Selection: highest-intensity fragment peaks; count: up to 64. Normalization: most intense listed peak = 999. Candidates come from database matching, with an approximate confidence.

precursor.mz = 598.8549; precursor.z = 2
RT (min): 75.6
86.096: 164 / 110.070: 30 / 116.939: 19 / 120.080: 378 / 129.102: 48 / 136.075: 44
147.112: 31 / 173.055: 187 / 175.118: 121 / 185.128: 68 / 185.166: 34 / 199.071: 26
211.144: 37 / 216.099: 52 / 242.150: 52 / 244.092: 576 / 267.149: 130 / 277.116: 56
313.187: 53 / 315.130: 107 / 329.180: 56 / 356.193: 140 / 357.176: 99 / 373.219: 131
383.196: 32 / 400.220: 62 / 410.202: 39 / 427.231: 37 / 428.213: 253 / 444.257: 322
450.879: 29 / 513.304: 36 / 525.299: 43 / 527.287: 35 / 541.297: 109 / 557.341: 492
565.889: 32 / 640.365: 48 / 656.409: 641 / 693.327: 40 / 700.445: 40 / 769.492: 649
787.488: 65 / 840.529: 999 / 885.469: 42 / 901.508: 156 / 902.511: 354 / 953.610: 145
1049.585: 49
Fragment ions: 175.118 -> y1, 373.219 -> y3, 444.257 -> y4, 557.341 -> y5, 656.409 -> y6, 769.492 -> y7, 840.529 -> y8, 953.610 -> y9, 173.055 -> b2, 244.092 -> b3, 357.176 -> b4, 428.213 -> b5, 541.297 -> b6, 640.365 -> b7, 356.193 -> y3-NH3, 427.231 -> y4-NH3, 410.202 -> b5-H2O, 216.099 -> a3, 329.180 -> a4, 400.220 -> a5, 513.304 -> a6, 185.128 -> AI internal, 242.150 -> GAI internal, 313.187 -> GAIA internal, 86.096 -> L/I immonium
Interpretation: DGAIALVIAPTR
Probability: 0.99
PTMs: none | Formula: C53H93N15O16 | Explained intensity: 75% | From protein: RNA helicase (TGME49_221660, S8GJH3) | Stretches of unproven order: D1-G2, P10-T11

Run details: The origin of the sample is Toxoplasma gondii ME49. Experimental condition: strain: ME49; extract: in-gel tryptic digest. Proteolysis was carried out with trypsin. Run on Orbitrap Eclipse.